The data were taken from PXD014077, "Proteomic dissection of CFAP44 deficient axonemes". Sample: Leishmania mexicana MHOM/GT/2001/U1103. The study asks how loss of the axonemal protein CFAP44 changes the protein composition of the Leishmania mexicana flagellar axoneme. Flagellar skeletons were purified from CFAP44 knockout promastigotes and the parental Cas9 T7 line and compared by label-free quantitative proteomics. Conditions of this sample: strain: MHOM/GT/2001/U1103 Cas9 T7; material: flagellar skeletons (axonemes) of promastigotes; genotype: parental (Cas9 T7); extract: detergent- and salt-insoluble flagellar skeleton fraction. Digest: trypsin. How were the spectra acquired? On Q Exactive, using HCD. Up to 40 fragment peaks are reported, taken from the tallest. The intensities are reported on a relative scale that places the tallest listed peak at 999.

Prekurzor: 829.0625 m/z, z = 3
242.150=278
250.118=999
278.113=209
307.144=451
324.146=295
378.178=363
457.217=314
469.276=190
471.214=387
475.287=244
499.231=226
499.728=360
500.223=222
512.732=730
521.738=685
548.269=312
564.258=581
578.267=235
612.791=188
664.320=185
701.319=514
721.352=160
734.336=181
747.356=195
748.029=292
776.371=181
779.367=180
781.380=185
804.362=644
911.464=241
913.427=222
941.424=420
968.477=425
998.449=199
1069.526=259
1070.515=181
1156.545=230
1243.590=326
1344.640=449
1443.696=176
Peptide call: NYGSRPEHTVTSSTGPLHWAC[+57.0215]K, firm, 99%
Molecular formula: C107H161N33O34S; Calculated monoisotopic mass: 2484.1604 Da; Precursor mass error: +2.1 ppm; Matched intensity: 70%; Bonds covered: 15 of 21; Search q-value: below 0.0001; Neutral mass: 2484.166 Da
Fragment matches:
ion	m/z
a2	250.118
b9-H2O++	512.732
b9++	521.738
b7	804.362
y4	564.258
y5	701.319
y2	307.144
y12	1344.640
y8	968.477
b8	941.424
b8++	471.214
y3	378.178
y11	1243.590
internal HW	324.146
y9	1069.526
y7	911.464
b5	578.267
y10	1156.545
a8	913.427
b2	278.113
b11-H2O++	612.791
a7	776.371
y13	1443.696